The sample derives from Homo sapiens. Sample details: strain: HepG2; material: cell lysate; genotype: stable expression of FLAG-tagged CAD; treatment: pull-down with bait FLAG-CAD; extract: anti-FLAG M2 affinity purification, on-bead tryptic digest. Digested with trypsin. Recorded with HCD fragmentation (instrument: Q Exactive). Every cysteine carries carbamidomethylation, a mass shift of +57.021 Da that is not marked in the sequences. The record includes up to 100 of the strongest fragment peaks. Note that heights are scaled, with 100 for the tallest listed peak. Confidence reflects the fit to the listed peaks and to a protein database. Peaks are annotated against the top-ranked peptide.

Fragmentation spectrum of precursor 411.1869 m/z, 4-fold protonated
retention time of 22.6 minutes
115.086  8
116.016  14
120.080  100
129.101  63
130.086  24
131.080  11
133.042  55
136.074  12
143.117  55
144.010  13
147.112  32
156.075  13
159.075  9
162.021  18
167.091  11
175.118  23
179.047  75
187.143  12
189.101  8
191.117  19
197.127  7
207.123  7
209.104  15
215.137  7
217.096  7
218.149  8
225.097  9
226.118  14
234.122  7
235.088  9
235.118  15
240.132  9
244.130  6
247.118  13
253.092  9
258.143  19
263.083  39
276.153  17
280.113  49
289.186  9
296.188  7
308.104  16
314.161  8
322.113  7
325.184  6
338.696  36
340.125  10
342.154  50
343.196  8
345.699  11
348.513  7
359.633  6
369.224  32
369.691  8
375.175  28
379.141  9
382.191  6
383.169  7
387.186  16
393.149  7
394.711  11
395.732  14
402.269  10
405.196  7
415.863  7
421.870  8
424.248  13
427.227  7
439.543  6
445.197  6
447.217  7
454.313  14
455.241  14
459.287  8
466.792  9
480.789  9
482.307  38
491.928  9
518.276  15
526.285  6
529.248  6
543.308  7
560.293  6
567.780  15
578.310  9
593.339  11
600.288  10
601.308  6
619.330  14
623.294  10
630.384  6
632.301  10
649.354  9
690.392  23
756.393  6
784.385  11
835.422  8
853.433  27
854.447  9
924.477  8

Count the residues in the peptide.
Length: 14 residues.

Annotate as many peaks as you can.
{"147.112": "y1 +K", "276.153": "y2 +E", "405.196": "y3 +E", "518.276": "y4 +L", "619.330": "y5 +T", "756.393": "y6 +H", "853.433": "y7 +P", "427.227": "y7++", "924.477": "y8 +A", "632.301": "y11++ +SDH", "421.870": "y11+++", "308.104": "b2 +CF", "379.141": "b3 +A", "359.633": "b6++ +SDH", "129.101": "y1-H2O", "130.086": "y1-NH3", "258.143": "y2-H2O", "387.186": "y3-H2O", "601.308": "y5-H2O", "369.691": "y6-H2O++", "835.422": "y7-H2O", "623.294": "y11-H2O++", "133.042": "a1", "280.113": "a2", "322.113": "internal SDH-H2O", "340.125": "internal SDH", "120.080": "imm F"}

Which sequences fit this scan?
CFASDHAPHTLEEK - almost certain, 99%

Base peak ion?
m/z 120.080 is imm F: the immonium ion of phenylalanine.

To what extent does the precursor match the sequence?
The deviation from the calculated m/z of 411.1886 is -4.1 ppm.